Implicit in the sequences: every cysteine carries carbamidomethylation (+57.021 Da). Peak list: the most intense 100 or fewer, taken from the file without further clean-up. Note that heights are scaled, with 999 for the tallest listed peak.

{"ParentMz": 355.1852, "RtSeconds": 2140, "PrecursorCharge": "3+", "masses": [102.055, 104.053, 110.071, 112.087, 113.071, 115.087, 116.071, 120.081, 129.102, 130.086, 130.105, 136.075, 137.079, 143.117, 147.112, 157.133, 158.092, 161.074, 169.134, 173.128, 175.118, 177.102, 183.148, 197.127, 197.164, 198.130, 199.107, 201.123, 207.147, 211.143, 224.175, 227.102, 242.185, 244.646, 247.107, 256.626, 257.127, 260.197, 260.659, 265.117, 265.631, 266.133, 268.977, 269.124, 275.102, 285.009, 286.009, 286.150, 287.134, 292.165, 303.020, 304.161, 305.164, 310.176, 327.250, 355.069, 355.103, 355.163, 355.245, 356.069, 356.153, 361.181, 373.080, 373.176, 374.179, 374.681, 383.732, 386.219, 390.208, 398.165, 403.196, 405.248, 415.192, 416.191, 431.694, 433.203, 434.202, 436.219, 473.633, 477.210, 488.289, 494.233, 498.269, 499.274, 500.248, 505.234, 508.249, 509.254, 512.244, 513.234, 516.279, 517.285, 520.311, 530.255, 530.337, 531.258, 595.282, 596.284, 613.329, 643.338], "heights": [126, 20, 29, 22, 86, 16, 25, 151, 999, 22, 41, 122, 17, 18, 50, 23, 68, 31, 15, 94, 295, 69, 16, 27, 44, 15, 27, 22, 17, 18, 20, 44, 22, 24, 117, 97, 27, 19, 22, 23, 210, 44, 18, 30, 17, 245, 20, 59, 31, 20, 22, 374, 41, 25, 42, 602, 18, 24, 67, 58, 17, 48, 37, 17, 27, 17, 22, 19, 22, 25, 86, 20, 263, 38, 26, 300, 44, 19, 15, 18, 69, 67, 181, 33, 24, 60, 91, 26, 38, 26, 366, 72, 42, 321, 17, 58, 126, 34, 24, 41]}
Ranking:
1. EYKLPEER, 0.99
Elemental formula: C47H74N12O16; Calculated monoisotopic mass: 1062.5346 Da; Error: -0.8 ppm; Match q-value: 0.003; Residues the ladder does not order: E1-Y2
Fragment assignments: y1+ +R at 175.118 | y2+ +E at 304.161 | y3+ +E at 433.203 | y4+ +P at 530.255 | y4++ at 265.631 | y5+ +L at 643.338 | y6++ +K at 386.219 | y1-NH3+ at 158.092 | y2-H2O+ at 286.150 | y2-NH3+ at 287.134 | y3-H2O+ at 415.192 | y4-H2O+ at 512.244 | y4-NH3+ at 513.234 | y4-H2O++ at 256.626 | b2-H2O+ at 275.102 | b3-H2O+ at 403.196 | b4-H2O+ at 516.279 | b5-H2O+ at 613.329 | a1+ at 102.055 | a2+ at 265.117 | internal LP-CO at 183.148 | internal PE-CO at 199.107 | internal LP at 211.143 | internal PE at 227.102 | internal KL at 242.185 | internal YK at 292.165 | internal YKL at 405.248 | imm(R-NH3) at 112.087 | imm(Y) at 136.075 | imm(Y) M+1 at 137.079 | y4-H2O++ M+1 at 257.127 | y4++ M+1 at 266.133 | y2+ M+1 at 305.164 | y3+ M+1 at 434.202 | b4-H2O+ M+1 at 517.285 | y4+ M+1 at 531.258

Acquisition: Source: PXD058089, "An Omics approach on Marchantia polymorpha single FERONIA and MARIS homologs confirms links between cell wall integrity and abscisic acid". Organism: Marchantia polymorpha. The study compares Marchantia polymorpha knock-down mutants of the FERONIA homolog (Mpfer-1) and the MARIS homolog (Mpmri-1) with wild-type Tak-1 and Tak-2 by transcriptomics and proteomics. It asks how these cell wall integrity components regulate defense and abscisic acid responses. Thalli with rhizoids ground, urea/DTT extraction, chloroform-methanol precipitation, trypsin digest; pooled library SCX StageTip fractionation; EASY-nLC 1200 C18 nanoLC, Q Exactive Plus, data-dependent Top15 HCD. Sample details: run type: fraction series; material: thallus with rhizoids; pooled conditions: Tak-1, Tak-2, Mpfer-1, Mpmri-1; extract: strong cation exchange fractionation; fraction: SCX fraction 8. The proteins had been digested by trypsin. Recorded with HCD fragmentation (instrument: Q Exactive Plus).